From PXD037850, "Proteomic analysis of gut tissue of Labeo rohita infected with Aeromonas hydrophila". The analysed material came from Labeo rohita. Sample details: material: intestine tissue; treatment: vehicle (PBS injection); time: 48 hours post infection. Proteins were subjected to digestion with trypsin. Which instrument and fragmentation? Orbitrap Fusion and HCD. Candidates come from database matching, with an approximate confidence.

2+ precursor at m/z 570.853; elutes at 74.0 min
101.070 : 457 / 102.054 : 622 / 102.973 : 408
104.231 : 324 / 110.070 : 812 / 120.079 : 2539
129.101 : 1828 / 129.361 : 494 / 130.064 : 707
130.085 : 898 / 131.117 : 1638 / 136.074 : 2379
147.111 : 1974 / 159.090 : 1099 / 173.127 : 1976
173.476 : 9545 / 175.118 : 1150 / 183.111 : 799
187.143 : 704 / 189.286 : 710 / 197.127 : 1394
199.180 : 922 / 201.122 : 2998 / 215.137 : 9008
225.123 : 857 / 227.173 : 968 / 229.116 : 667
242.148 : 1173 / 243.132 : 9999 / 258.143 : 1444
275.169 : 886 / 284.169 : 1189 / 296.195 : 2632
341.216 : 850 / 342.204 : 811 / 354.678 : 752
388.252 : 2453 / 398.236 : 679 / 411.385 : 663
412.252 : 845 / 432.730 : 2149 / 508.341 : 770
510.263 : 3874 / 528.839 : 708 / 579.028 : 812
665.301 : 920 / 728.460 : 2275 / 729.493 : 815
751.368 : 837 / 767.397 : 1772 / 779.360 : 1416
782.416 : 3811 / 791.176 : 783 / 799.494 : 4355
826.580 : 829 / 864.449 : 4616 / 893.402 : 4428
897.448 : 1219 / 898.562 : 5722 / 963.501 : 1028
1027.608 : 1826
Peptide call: IEVANLLLQK
Confidence: 0.85
Also possible: LEVANLLLQK, probability 0.15
PTMs: none
Molecular formula: C52H93N13O15
Theoretical neutral mass: 1139.6914 Da
Matched intensity: 40%
Cleavages seen: 7 of 9
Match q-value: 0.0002
Order not shown by the fragments: N5-L7
Peak annotations, taking the likeliest candidate:
- 243.13: b2
- 215.14: a2
- 898.56: y8
- 799.49: y7
- 388.25: y3
- 728.46: y6
- 147.11: y1
- 129.10: y1-H2O
- 1027.61: y9
- 258.14: y2-NH3
- 130.09: y1-NH3
- 275.17: y2
- 225.12: b2-H2O
- 341.22: NLL internal
- 412.25: ANLL internal
- 398.24: VANL internal
- 102.05: E immonium
- 101.07: Q immonium